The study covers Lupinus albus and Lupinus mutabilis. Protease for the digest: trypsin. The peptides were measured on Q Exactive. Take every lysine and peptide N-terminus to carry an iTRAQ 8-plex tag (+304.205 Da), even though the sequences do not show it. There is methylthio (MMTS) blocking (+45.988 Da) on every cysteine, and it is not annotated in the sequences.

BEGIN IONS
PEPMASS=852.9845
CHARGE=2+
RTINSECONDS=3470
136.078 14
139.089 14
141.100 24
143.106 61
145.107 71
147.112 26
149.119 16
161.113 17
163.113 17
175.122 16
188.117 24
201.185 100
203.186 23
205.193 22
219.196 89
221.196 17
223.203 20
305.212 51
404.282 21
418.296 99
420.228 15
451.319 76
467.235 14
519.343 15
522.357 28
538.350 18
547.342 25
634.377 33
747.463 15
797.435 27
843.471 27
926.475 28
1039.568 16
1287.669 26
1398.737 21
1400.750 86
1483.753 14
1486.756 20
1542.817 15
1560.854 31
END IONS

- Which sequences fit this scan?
  LTYDEIQSK [0.99]

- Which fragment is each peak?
  136.078 Y immonium | 305.212 tag ion | 418.296 b1 | 451.319 y1 | 519.343 b2 | 538.350 y2 | 797.435 b4 | 926.475 b5 | 1039.568 b6 | 1287.669 y8

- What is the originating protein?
  33 kDa subunit of oxygen evolving system of photosystem II (Lalb_Chr05g0213071, A0A6A4QGI7, Lupinus albus), residues 92 to 100; it is shared, with other genes numbering 7.

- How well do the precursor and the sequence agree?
  theoretical_mz=852.9850; error=-0.6 ppm.

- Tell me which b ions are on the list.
  b1, b2, b4, b5 and b6.